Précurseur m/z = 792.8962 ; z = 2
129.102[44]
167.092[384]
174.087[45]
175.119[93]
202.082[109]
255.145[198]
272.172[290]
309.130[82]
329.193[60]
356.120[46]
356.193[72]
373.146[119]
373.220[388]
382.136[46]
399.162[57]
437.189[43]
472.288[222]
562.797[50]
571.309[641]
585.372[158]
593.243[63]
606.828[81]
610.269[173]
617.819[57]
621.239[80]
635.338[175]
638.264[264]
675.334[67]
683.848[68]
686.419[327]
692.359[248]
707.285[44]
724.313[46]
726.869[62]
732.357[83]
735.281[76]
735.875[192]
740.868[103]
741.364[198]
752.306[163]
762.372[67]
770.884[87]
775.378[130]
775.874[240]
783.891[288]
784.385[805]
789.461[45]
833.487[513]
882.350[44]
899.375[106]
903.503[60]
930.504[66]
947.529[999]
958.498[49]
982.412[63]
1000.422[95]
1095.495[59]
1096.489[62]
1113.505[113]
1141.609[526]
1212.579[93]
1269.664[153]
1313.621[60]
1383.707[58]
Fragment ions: 175.119 y1; 272.172 y2; 373.220 y3; 472.288 y4; 585.372 y5; 686.419 y6; 833.487 y7; 947.529 y8; 1141.609 y9; 571.309 y9²⁺; 606.828 y10²⁺; 1269.664 y11; 635.338 y11²⁺; 1383.707 y12; 692.359 y12²⁺; 735.875 y13²⁺; 202.082 b2; 373.146 b4; 638.264 b6; 752.306 b7; 899.375 b8; 1000.422 b9; 1113.505 b10; 1212.579 b11; 1313.621 b12; 255.145 y2-NH3; 356.193 y3-NH3; 930.504 y8-NH3; 562.797 y9-NH3²⁺; 683.848 y12-NH3²⁺; 726.869 y13-H2O²⁺; 356.120 b4-NH3; 621.239 b6-NH3; 735.281 b7-NH3; 882.350 b8-NH3; 982.412 b9-H2O; 1095.495 b10-H2O; 1096.489 b10-NH3; 174.087 a2; 610.269 a6; 724.313 a7; 783.891 precursor-H2O²⁺; 784.385 precursor-NH3²⁺; 309.130 internal H[Carbamidomethyl]N; 437.189 internal NGAH[Carbamidomethyl]
Peptide matches:
1. NSNGAH[Carbamidomethyl]NFTIVTPR [90%]
Chemical formula: C67H105N23O22 | Calculated monoisotopic mass: 1583.7805 Da | Backbone bonds with an ion: 13 of 13 | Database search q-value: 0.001 | Order not fixed by the main ion series: none

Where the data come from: The sample derives from Prevotella intermedia ATCC 25611 = DSM 20706. Proteolysis was carried out with trypsin. These spectra were measured on Orbitrap Fusion Lumos.